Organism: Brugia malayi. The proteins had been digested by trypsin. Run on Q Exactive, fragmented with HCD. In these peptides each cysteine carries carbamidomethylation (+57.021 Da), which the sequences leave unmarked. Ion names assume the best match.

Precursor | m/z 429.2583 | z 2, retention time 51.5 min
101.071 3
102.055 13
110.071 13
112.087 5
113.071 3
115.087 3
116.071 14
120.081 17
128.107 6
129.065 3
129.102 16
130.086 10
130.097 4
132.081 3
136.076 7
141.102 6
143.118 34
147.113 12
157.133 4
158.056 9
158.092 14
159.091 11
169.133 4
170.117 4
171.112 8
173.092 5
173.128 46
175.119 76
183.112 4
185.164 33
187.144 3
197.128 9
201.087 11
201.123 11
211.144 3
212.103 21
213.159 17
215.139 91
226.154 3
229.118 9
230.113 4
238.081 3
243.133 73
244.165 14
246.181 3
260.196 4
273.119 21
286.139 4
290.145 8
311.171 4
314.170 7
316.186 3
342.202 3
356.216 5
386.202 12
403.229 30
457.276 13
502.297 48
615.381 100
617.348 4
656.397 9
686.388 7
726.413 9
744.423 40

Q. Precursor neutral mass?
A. 856.502 Da, obtained as 2 × (m/z − 1.00728).

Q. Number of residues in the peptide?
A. 7 residues long.

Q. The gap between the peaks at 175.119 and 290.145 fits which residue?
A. The residue mass of aspartate (D) is 115.027, which matches the gap of 115.026.

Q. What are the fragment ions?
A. y1 +R (175.12); y2 +D (290.15); y3 +I (403.23); y4 +V (502.30); y5 +I (615.38); y6 +E (744.42); b2 +IE (243.13); b3 +I (356.22); y1-NH3 (158.09); y2-NH3 (273.12); y3-NH3 (386.20); y6-H2O (726.41); a2 (215.14); internal-IV-CO (185.16); internal-ID-CO (201.12); internal-IV (213.16); internal-ID (229.12); internal-EIV (342.20); imm(E) (102.06); imm(R-NH3) (112.09)

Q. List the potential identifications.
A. IEIVIDR [good, 95%]